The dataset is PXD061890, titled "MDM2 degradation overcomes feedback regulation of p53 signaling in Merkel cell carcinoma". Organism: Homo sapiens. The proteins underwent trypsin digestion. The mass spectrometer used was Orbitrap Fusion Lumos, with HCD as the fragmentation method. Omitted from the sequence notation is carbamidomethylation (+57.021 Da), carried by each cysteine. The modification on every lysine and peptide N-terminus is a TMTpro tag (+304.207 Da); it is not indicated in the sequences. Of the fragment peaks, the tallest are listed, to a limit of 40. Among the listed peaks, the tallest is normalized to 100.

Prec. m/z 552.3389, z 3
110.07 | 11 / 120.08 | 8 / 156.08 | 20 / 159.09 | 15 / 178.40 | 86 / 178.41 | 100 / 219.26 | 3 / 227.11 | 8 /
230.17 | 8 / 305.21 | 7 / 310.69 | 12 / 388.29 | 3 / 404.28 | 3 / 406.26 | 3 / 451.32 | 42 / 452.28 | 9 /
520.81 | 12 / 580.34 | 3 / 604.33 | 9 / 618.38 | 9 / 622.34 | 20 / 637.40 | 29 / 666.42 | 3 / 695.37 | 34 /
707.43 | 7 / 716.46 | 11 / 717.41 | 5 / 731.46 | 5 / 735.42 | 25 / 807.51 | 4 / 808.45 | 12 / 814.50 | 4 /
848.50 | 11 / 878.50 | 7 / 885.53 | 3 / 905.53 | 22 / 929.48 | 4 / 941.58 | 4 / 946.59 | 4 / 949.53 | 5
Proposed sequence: TESLLGLWK (99%)
Modified residues: only the fixed ones
Precursor error: -0.1 ppm
Matched intensity: 37%
Source protein: Mitochondrial glycine transporter (SLC25A38, Q96DW6)
Residues: 80-88
Order taken from the database: E2-S3
Identified fragments: {"159.09": "imm. W", "305.21": "cleaved tag", "310.69": "y2-NH3²⁺", "406.26": "b1", "451.32": "y1", "452.28": "y5-NH3²⁺", "604.33": "b3-H2O", "622.34": "b3", "637.40": "y2", "707.43": "a4", "717.41": "b4-H2O", "735.42": "b4", "807.51": "y4", "848.50": "b5", "905.53": "b6"}